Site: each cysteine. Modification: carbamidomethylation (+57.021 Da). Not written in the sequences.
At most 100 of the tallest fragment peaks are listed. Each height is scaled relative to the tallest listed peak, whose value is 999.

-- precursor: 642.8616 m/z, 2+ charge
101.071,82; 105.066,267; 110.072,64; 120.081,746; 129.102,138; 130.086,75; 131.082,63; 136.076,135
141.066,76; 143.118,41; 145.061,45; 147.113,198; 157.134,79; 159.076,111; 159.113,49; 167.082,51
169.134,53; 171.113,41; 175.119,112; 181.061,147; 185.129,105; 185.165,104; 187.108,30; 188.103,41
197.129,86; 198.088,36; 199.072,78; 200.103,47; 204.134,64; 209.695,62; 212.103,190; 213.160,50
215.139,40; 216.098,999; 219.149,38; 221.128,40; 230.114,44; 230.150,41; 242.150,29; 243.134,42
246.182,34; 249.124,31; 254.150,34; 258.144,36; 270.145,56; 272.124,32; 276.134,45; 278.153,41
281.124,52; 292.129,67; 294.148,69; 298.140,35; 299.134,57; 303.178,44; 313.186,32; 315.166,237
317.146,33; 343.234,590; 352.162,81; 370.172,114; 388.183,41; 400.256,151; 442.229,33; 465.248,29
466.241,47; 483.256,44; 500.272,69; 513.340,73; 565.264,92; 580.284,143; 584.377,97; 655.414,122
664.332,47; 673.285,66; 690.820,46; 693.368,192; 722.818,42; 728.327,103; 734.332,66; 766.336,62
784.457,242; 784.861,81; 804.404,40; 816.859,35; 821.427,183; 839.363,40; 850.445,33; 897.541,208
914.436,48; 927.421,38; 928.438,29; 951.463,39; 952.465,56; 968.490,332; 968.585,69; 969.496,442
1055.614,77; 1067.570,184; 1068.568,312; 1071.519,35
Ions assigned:
  147.113 y(1) +K
  246.182 y(2) +V
  343.234 y(3) +P
  513.340 y(5) +GI
  584.377 y(6) +A
  655.414 y(7) +A
  784.457 y(8) +E
  897.541 y(9) +I
  968.585 y(10) +A
  1055.614 y(11) +S
  159.076 b(2) +GT
  230.114 b(3) +A
  317.146 b(4) +S
  388.183 b(5) +A
  129.102 y(1)-H2O
  130.086 y(1)-NH3
  141.066 b(2)-H2O
  212.103 b(3)-H2O
  299.134 b(4)-H2O
  370.172 b(5)-H2O
  483.256 b(6)-H2O
  131.082 a(2)
  200.103 int AAG
  242.150 int AGI
  272.124 int EAA
  313.186 int AAGI
Possible identities:
  GTASAIEAAGIPVK - confident, 99%
Mods: none
Molecular formula: C56H97N15O19
Calculated mass: 1283.7085 Da
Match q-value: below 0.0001
Source protein: Carbamoyl phosphate synthase large chain (carB2, Q0K8Y0)
Species: Cupriavidus necator
Measured neutral mass: 1283.709 Da
Residues whose order the peaks leave open: G1-T2, G10-I11
Probably mixed in: SQVFQLNYQR [z=2] - y(1) 175.119, b(2) 216.098, y(2) 303.178, b(3) 315.166, y(3) 466.241, y(4) 580.284, y(5) 693.368, y(6) 821.427, y(7) 968.490, y(8) 1067.570

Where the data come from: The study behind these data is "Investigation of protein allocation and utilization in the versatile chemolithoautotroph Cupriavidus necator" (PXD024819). Organism: Cupriavidus necator H16. The sample: strain: H16 (DSM 428); genome: GCA_000009285.2; material: whole cells; setting: chemostat steady state; medium: minimal medium, ammonium limitation (fructose carbon source); dilution rate: 0.25 per hour. The digestion used trypsin. Spectra from Q Exactive HF, fragmentation method HCD.